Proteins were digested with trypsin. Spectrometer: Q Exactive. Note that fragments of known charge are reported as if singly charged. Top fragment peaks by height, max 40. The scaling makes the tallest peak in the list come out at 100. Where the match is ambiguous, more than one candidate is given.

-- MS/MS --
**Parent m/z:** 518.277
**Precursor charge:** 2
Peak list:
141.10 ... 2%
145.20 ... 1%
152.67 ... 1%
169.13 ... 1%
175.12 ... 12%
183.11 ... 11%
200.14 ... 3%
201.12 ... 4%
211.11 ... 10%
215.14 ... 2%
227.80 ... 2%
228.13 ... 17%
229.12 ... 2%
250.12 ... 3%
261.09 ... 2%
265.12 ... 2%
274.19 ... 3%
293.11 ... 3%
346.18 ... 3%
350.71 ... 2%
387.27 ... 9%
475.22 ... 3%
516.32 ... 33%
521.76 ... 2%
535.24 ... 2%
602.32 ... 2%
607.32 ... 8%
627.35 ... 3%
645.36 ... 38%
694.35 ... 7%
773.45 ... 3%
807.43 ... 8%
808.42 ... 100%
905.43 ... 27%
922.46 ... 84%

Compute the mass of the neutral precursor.
Result 1034.539 Da; calc: (m/z − 1.00728) × 2.

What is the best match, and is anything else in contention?
INYEELVR - very high

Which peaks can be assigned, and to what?
175.12 = y1 | 200.14 = a2 | 211.11 = b2-NH3 | 228.13 = b2 | 265.12 = int(YE-CO) | 274.19 = y2 | 293.11 = int(YE) | 387.27 = y3 | 516.32 = y4 | 535.24 = int(YEEL) | 627.35 = y5-H2O | 645.36 = y5 | 808.42 = y6 | 905.43 = y7-NH3 | 922.46 = y7

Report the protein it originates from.
Isoform Smooth muscle of Myosin light polypeptide 6 (MYL6, P60660-2), residues 139 to 146.

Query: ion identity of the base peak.
It is y6 at m/z 808.42: the last 6 residues (YEELVR), charge 1+.